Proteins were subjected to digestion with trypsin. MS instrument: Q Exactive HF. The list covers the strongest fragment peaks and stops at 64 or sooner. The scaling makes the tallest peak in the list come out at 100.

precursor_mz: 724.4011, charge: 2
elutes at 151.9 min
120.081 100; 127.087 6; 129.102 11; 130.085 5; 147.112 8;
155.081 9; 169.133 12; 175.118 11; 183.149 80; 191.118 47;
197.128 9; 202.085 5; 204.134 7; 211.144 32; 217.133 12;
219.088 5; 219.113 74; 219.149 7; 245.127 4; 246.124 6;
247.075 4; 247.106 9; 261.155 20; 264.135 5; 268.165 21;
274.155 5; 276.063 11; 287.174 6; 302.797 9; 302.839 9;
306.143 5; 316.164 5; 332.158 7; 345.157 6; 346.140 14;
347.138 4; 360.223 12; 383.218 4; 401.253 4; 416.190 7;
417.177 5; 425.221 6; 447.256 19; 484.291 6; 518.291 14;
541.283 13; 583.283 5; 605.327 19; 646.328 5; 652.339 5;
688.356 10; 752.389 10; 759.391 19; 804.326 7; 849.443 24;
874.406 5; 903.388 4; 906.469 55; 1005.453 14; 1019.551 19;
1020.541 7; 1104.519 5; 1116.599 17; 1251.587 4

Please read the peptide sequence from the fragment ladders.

Neutral precursor mass: 1446.788 Da, from m/z 724.4011 at charge 2+.

Beginning at water plus a proton (19.018), read the y ions from the C-terminus:
y1 147.112: +128.094 = K
y2 204.134: +57.022 = G
y3 261.155: +57.021 = G
y4 360.223: +99.068 = V
y5 447.256: +87.033 = S
y6 518.291: +71.035 = A
y7 605.327: +87.036 = S
y8 752.389: +147.062 = F
y9 849.443: +97.054 = P
y10 906.469: +57.026 = G
y11 1019.551: +113.082 = L/I
y12 1116.599: +97.048 = P
Intact peptide (MH+) less the final y ion: 331.20 = an open gap

That gives [331.20 Da]PLGPFSASVGGK; these steps do not settle the rest. Each L may be isoleucine.

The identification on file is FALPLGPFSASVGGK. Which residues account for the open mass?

331.20: FAL, 331.190 by calculation
The whole peptide comes to 1446.787 Da, against 1446.788 measured.

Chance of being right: 99%
Peak assignments:
147.112 → y1 +K
204.134 → y2 +G
261.155 → y3 +G
360.223 → y4 +V
447.256 → y5 +S
518.291 → y6 +A
605.327 → y7 +S
752.389 → y8 +F
849.443 → y9 +P
425.221 → y9++
906.469 → y10 +G
1019.551 → y11 +L
1116.599 → y12 +P
219.113 → b2 +FA
129.102 → y1-H2O
130.085 → y1-NH3
191.118 → a2
127.087 → int. GP-CO
155.081 → int. GP
183.149 → int. LP-CO
211.144 → int. LP
217.133 → int. PF-CO
245.127 → int. PF
268.165 → int. PLG
306.143 → int. FSA
332.158 → int. PFS
120.081 → immonium F
Probable second peptide in the scan: QYAALC[+57.0215]DVFVMDAFGTAHR, charge 3, m/z 724.67; its peaks: y1 175.118, y5 541.283, y6 688.356, y7 759.391, y9 1005.453, y10 1104.519, y11 1251.587